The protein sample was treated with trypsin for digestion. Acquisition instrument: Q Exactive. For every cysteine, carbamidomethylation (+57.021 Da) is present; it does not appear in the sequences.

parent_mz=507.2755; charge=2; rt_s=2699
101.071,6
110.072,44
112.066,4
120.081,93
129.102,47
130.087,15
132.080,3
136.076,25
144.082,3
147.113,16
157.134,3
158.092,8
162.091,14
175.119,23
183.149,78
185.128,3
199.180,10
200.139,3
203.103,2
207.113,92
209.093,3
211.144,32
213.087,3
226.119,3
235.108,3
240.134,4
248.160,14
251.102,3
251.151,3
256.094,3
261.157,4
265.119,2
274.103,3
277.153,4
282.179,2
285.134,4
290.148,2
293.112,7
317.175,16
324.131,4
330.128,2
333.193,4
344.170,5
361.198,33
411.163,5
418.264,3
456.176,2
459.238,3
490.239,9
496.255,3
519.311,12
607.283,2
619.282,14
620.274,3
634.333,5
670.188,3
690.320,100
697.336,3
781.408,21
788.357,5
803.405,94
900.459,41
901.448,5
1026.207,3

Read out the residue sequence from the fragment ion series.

The precursor, m/z 507.2755 with charge state 2+, has neutral mass 1012.536 Da.

y series, read from the C-terminus, beginning at water plus a proton (19.018):
y1 175.119: +156.101 = R
y2 361.198: +186.079 = W
y3 490.239: +129.041 = E
y4 619.282: +129.043 = E
y5 690.320: +71.038 = A
y6 803.405: +113.085 = L/I
y7 900.459: +97.054 = P
Remainder from the last y ion to MH+: 113.08 = L/I

The spectrum matches LPLAEEWR, whose calculated mass is 1012.534 Da. The steps do not tell L from I, so the letters chosen there are not shown by the ladders.

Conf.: 0.99
Labelled peaks:
* 157.134 = LA-CO internal
* 158.092 = y1-NH3
* 175.119 = y1
* 183.149 = a2
* 185.128 = LA internal
* 211.144 = b2
* 282.179 = PLA internal
* 330.128 = AEE internal
* 344.170 = y2-NH3
* 361.198 = y2
* 490.239 = y3
* 619.282 = y4
* 690.320 = y5
* 803.405 = y6
* 900.459 = y7